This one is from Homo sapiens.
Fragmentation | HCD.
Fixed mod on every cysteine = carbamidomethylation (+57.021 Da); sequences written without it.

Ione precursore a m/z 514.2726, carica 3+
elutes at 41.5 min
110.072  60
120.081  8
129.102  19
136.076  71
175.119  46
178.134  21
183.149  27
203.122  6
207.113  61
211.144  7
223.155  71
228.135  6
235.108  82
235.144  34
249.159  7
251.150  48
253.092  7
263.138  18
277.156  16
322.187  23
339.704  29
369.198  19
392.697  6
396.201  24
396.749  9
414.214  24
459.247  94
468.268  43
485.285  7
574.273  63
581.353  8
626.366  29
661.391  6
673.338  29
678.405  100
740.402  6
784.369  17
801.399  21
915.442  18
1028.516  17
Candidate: HIYVLNQVDHFR (0.99)
Modifications: none; Theoretical neutral mass: 1539.7946 Da; Precursor mass error: +0.9 ppm; Matched intensity: 63%; Source protein: Beta-1,4-galactosyltransferase 7 (B4GALT7, Q9UBV7); Protein's organism: Homo sapiens; Measured neutral mass: 1539.796 Da; Order not shown by the fragments: H1-I2
Explained peaks: 110.072 H immonium | 120.081 F immonium | 136.076 Y immonium | 175.119 y1 | 223.155 a2 | 228.135 int. LN | 235.144 int. YV-CO | 249.159 int. IY-CO | 251.150 b2 | 253.092 int. DH | 263.138 int. YV | 277.156 int. IY | 322.187 y2 | 396.201 b3-H2O | 414.214 b3 | 459.247 y3 | 574.273 y4 | 626.366 b5 | 673.338 y5 | 740.402 b6 | 784.369 y6-NH3 | 801.399 y6 | 915.442 y7 | 1028.516 y8